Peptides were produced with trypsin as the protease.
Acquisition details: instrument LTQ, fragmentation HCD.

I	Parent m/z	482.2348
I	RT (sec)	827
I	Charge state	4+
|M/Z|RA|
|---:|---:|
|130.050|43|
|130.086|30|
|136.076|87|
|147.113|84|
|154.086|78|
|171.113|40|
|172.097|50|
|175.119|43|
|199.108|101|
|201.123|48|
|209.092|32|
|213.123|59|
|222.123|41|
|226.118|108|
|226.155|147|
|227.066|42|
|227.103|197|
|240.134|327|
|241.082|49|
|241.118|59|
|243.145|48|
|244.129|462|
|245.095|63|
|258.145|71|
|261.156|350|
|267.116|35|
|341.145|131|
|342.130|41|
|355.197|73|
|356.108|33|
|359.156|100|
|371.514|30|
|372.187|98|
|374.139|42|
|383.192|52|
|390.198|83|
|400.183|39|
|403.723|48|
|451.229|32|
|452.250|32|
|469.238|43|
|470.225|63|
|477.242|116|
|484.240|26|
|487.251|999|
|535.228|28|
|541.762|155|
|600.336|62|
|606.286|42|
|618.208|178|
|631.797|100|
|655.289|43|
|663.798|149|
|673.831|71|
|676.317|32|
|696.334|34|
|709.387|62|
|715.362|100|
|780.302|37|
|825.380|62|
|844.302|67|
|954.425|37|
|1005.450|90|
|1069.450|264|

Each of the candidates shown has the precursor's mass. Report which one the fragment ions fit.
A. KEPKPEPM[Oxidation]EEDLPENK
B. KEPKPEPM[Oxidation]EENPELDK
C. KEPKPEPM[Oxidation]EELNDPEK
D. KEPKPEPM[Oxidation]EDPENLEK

The peptide is KEPKPEPM[Oxidation]EEDLPENK (A). Per candidate, the matched b and y ions number 15 for A, 9 for B, 9 for C and 7 for D.

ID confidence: 99%
Identified fragments:
| m/z | ion |
|---|---|
| 130.086 | y_1-NH3 |
| 147.113 | y_1 |
| 199.108 | EP-CO internal |
| 209.092 | EP-H2O internal |
| 226.155 | PK internal |
| 227.103 | EP internal |
| 240.134 | b_2-H2O |
| 241.118 | b_2-NH3 |
| 243.145 | y_2-H2O |
| 244.129 | y_4^2 |
| 245.095 | PM[Oxidation] internal |
| 258.145 | b_2 |
| 261.156 | y_2 |
| 341.145 | PEN internal |
| 355.197 | b_3 |
| 372.187 | y_3-H2O |
| 374.139 | EPM[Oxidation] internal |
| 390.198 | y_3 |
| 403.723 | b_7^2 |
| 452.250 | EPKP internal |
| 469.238 | y_4-H2O |
| 470.225 | y_4-NH3 |
| 477.242 | b_8^2 |
| 487.251 | y_4 |
| 541.762 | b_9^2 |
| 600.336 | y_5 |
| 606.286 | b_10^2 |
| 618.208 | PM[Oxidation]EED internal |
| 655.289 | b_11-NH3^2 |
| 663.798 | b_11^2 |
| 696.334 | PKPEPM[Oxidation] internal |
| 709.387 | b_6 |
| 715.362 | y_6 |